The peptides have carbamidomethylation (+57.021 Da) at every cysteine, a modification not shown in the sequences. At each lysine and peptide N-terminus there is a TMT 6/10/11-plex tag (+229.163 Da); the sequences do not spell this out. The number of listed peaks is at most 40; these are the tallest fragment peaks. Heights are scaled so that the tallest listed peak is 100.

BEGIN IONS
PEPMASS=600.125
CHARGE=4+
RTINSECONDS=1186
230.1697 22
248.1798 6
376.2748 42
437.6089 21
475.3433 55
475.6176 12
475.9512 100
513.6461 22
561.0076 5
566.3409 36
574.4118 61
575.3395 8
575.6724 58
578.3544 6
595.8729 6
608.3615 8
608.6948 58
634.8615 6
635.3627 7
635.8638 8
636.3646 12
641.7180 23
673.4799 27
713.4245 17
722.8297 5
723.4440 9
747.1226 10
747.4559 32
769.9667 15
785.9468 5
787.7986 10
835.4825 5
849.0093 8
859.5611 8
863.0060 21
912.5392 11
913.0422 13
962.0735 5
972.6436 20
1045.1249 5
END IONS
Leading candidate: HNKKDDLWVVVK
Estimated probability: 99%
Runners-up: nothing close
Modified residues: only the fixed ones; Elemental formula: C100[13C]16H189N23[15N]4O26; Monoisotopic mass: 2396.4715 Da; Explained intensity: 75%; Organism: Chaetomium thermophilum; Neutral mass: 2396.471 Da; Order not shown by the fragments: H1-D5
Identified fragments: 475.9512 is b6^3 | 574.4118 is y3 | 575.6724 is b8^3 | 608.6948 is b9^3 | 475.3433 is y2 | 376.2748 is y1 | 673.4799 is y4 | 641.7180 is b10^3 | 513.6461 is b7^3 | 230.1697 is whole tag | 437.6089 is b5^3 | 863.0060 is b8^2 | 972.6436 is y6 | 713.4245 is b6^2 | 769.9667 is b7^2 | 913.0422 is b9^2 isotope | 912.5392 is b9^2 | 859.5611 is y5 | 595.8729 is p-NH3^4 | 962.0735 is b10^2

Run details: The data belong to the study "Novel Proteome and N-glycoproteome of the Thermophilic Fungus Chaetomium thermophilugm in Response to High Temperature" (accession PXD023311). This sample is of Thermochaetoides thermophila origin. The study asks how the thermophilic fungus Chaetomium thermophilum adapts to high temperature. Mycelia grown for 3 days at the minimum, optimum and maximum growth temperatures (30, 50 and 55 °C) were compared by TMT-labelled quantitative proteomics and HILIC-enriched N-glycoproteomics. Sample details: strain: CGMCC 3.17990; material: mycelium; medium: CCM medium; time: 3 days growth; temperature: 30, 50 and 55 °C mixed in one TMT set; fraction: 18. The enzyme used for digestion was trypsin. The instrument in this experiment was Q Exactive Plus; ions were fragmented by HCD.